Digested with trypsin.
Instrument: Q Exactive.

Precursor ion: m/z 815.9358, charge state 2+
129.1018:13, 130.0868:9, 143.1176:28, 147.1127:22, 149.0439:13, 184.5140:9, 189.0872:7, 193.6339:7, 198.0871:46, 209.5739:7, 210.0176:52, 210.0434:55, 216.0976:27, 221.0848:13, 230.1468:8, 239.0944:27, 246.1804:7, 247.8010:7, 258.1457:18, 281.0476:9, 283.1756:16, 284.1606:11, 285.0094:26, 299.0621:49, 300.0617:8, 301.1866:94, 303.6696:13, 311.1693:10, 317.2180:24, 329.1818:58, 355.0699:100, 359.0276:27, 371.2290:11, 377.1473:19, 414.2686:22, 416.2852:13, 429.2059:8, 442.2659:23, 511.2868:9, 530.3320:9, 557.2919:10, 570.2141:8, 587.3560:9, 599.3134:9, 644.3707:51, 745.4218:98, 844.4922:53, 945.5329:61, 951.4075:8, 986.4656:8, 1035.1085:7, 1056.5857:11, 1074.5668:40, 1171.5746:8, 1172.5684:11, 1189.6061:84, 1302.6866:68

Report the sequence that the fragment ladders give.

In neutral form, the 2+ precursor at m/z 815.9358 has a mass of 1629.857 Da.

y-ion series, C-terminus onward, starting at 19.018 (water plus a proton):
y1 147.1127: +128.0949 = K
y2 246.1804: +99.0677 = V
y3 317.2180: +71.0376 = A
y4 416.2852: +99.0672 = V
y5 530.3320: +114.0468 = N
y6 587.3560: +57.0240 = G
y7 644.3707: +57.0147 = G
y8 745.4218: +101.0511 = T
y9 844.4922: +99.0704 = V
y10 945.5329: +101.0407 = T
y11 1074.5668: +129.0339 = E
y12 1189.6061: +115.0393 = D
y13 1302.6866: +113.0805 = L/I
From the final y ion to the full peptide (MH+): 328.18 = a stretch that the mass alone does not identify

The b-ion series, read from the N-terminus, with a start of 1.007 (one proton):
b? 216.0976: +215.0903 = a gap that fits N + T, or Q + S (order open)
b? 329.1818: +113.0842 = L/I
b? 442.2659: +113.0841 = L/I
b? 557.2919: +115.0260 = D

Partial sequence: <gap 215.0903>LLDETVTGGNVAVK. L is written for L/I.

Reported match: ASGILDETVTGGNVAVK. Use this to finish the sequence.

215.0903: ASG, 215.091 by calculation
The whole peptide comes to 1629.857 Da, against 1629.857 measured.

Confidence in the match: secure, 99%
Peaks accounted for: 147.1127 y1 +K | 246.1804 y2 +V | 317.2180 y3 +A | 416.2852 y4 +V | 530.3320 y5 +N | 587.3560 y6 +G | 644.3707 y7 +G | 745.4218 y8 +T | 844.4922 y9 +V | 945.5329 y10 +T | 1074.5668 y11 +E | 1189.6061 y12 +D | 1302.6866 y13 +L | 216.0976 b3 +ASG | 329.1818 b4 +I | 442.2659 b5 +L | 557.2919 b6 +D | 129.1018 y1-H2O | 130.0868 y1-NH3 | 1172.5684 y12-NH3 | 198.0871 b3-H2O | 311.1693 b4-H2O | 301.1866 a4 | 414.2686 a5 | 258.1457 internal-SGI | 371.2290 internal-SGIL